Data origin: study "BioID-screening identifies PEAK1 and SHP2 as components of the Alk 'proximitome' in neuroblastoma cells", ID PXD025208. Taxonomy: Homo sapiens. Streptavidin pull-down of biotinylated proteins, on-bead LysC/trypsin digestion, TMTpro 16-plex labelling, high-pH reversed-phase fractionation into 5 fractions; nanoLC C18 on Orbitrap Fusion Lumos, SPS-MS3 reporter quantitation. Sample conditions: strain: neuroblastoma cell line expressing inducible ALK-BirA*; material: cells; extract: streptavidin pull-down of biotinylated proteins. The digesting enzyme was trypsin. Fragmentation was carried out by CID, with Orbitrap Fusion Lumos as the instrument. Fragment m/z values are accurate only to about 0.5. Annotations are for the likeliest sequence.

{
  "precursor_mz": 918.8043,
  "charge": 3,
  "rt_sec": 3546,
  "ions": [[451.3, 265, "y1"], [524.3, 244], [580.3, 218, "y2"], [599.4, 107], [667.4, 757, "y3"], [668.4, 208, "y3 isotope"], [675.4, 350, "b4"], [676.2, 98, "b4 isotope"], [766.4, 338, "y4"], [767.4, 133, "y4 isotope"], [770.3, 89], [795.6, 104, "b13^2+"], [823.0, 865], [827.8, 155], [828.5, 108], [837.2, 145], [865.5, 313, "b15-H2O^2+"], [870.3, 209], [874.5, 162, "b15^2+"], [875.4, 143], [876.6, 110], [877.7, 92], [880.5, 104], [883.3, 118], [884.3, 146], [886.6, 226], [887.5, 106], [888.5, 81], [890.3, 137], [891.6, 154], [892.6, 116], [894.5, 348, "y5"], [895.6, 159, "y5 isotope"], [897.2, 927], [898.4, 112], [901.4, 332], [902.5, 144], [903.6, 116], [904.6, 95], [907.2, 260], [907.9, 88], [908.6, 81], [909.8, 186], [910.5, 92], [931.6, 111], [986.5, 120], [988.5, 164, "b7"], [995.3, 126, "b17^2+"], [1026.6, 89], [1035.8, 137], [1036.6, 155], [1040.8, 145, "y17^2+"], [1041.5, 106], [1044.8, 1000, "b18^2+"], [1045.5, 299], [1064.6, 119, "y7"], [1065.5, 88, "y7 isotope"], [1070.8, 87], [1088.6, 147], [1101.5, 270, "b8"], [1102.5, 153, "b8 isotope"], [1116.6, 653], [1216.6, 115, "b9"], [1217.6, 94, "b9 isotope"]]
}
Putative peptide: [TMTpro]-GSPEPSEIN[Deamidated]GDNSTGLQVSEK[TMTpro]
Match probability: 85%
Alternatives: [TMTpro]-GSPEPSEINGDN[Deamidated]STGLQVSEK[TMTpro], 10%
The fragments leave the site open.
Elemental formula: C103[13C]14H190N26[15N]4O45; Calculated monoisotopic mass: 2753.3852 Da; Backbone bonds with an ion: 12 of 20; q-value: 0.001; From protein: Protein prune homolog 2 (PRUNE2, Q8WUY3); Measured neutral mass: 2753.391 Da